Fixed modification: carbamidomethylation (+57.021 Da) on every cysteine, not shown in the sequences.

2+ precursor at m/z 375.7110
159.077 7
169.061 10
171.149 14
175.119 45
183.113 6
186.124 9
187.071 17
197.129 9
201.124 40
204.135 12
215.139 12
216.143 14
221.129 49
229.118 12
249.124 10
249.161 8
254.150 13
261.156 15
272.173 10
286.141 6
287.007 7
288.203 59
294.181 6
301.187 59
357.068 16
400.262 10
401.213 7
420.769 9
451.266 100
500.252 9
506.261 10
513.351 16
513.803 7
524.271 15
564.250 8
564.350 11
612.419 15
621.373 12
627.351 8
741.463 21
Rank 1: EGLPVHV
Confidence: 0.90
Also possible: -
PTMs: none; Theoretical neutral mass: 749.4072 Da; Error: +0.3 ppm; Explained intensity: 22%; Protein: Cation efflux system (AcrB/AcrD/AcrF family) (acrD1, O66916); Location: 991-997; Species: Aquifex aeolicus; Measured neutral mass: 749.407 Da
Peaks accounted for: 451.266 is y4, 187.071 is b2, 621.373 is y6, 564.350 is y5, 169.061 is b2-H2O, 159.077 is a2

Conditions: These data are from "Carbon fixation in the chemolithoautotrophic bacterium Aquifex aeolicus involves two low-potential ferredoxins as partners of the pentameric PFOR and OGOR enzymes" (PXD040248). In terms of species, the sample is from Aquifex aeolicus. The sample: strain: VF5; material: cells; medium: SME mineral medium with thiosulfate under H2/CO2; time: late exponential phase; extract: total protein extract (5% SDS), S-Trap digestion. Enzymatic digestion was performed using trypsin. Precursors were fragmented using HCD; instrument: Q Exactive.